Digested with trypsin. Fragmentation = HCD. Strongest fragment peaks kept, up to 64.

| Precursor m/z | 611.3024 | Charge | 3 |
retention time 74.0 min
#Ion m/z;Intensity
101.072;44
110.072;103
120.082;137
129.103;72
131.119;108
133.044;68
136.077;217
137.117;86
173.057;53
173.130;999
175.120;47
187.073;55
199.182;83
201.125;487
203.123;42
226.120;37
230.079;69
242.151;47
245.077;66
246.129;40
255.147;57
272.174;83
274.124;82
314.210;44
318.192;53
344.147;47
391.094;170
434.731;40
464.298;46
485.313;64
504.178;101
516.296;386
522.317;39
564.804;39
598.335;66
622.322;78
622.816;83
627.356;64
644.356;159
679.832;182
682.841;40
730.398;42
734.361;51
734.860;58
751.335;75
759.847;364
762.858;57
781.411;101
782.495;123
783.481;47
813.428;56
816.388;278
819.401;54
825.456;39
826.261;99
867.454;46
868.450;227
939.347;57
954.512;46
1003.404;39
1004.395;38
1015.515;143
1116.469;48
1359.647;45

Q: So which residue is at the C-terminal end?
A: Arginine (R).

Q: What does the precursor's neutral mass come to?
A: 1830.885 Da. Working: subtract the proton mass 1.00728 from the m/z, then multiply by 3.

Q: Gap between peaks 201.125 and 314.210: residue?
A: The gap comes to 113.085. The residue that fits is leucine or isoleucine (L/I), residue mass 113.084.

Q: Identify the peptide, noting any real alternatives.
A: SLLC[Carbamidomethyl]DDLFSHQPFPR
Estimated confidence: near certain

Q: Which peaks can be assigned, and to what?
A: y1 = 175.120; y2 = 272.174; y4 = 516.296; y5 = 644.356; y6 = 781.411; y7 = 868.450; y7^2 = 434.731; y8 = 1015.515; y9^2 = 564.804; y10^2 = 622.322; y11^2 = 679.832; y12^2 = 759.847; y13^2 = 816.388; b2 = 201.125; b3 = 314.210; y2-17 = 255.147; y12-17^2 = 751.335; a2 = 173.130; int(QP) = 226.120; int(LC[Carbamidomethyl]-28) = 246.129; int(LC[Carbamidomethyl]) = 274.124; int(DDL) = 344.147; int(C[Carbamidomethyl]DD) = 391.094; int(LC[Carbamidomethyl]DD) = 504.178; immonium Q = 101.072; immonium H = 110.072; immonium F = 120.082; immonium C(cam) = 133.044